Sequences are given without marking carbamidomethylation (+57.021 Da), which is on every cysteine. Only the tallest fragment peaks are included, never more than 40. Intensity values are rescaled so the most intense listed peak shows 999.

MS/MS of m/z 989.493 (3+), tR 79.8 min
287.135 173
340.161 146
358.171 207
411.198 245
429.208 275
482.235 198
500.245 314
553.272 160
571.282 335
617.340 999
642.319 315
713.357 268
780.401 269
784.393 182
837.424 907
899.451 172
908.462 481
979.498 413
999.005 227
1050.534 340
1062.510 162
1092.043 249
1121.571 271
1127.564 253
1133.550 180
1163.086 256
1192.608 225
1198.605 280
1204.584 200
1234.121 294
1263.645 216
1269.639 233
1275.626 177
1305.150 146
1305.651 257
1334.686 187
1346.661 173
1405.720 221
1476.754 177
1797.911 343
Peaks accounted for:
287.14 b4
340.16 b5-H2O
358.17 b5
411.20 b6-H2O
429.21 b6
482.24 b7-H2O
500.25 b7
553.27 b8-H2O
571.28 b8
617.34 y5
642.32 b9
713.36 b10
780.40 y6
784.39 b11
837.42 y7
899.45 y19²⁺
908.46 y8
979.50 y9
999.01 y22²⁺
1050.53 y10
1092.04 y23²⁺
1121.57 y11
1127.56 y24²⁺
1163.09 y25²⁺
1192.61 y12
1198.61 y26²⁺
1234.12 y27²⁺
1263.65 y13
1269.64 y28²⁺
1305.15 y29²⁺
1305.65 y29²⁺ iso1
1334.69 y14
1405.72 y15
1476.75 y16
1797.91 y19
Proposed peptide: ASGAAAAAAAAWGAAPSHAAAAAAAAAGYPPFTR
Est. probability: 99%
Modified residues: none; Theoretical neutral mass: 2965.4583 Da; Explained intensity: 92%; Backbone bonds with an ion: 22 of 33; Order not shown by the fragments: A1-A4, G13-A15, P16-H18, P30-R34

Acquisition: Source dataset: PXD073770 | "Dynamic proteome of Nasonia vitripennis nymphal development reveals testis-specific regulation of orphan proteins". The biological source of the sample is Nasonia vitripennis. Tissues crushed in liquid nitrogen, lysed in PBS with 0.1% SDS and protease inhibitors; 15 µg short-run SDS-PAGE, single band in-gel reduced, alkylated, trypsin-digested; label-free nanoLC-MS/MS on Q Exactive HF. The proteins were cleaved with trypsin. The measurements were made on Q Exactive HF.